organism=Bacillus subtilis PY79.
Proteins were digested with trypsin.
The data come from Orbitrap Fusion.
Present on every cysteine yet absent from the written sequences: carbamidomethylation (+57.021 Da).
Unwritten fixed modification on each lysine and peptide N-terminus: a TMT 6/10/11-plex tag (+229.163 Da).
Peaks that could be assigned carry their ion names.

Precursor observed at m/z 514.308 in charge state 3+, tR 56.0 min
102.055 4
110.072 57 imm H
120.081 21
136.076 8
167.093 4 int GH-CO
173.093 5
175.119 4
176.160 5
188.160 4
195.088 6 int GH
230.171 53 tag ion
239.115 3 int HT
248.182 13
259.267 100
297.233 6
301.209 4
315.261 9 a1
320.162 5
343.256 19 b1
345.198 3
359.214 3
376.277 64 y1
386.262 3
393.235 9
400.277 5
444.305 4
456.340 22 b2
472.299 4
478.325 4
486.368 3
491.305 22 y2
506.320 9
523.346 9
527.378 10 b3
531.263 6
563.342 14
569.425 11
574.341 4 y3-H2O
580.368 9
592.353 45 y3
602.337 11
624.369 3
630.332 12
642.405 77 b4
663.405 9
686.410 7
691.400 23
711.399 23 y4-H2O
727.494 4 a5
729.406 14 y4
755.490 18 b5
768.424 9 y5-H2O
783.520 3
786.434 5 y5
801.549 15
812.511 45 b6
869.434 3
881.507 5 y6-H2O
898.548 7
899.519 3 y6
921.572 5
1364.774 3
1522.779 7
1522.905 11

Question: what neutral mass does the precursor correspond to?
By the relation M = (m/z − 1.00728) × 3, M is 1539.902 Da.

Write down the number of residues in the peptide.
Residue count: 10.

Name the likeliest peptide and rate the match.
ILADLGHTDK
Confidence: 0.99

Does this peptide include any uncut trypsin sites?
It has none.

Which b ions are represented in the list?
b1, b2, b3, b4, b5 and b6.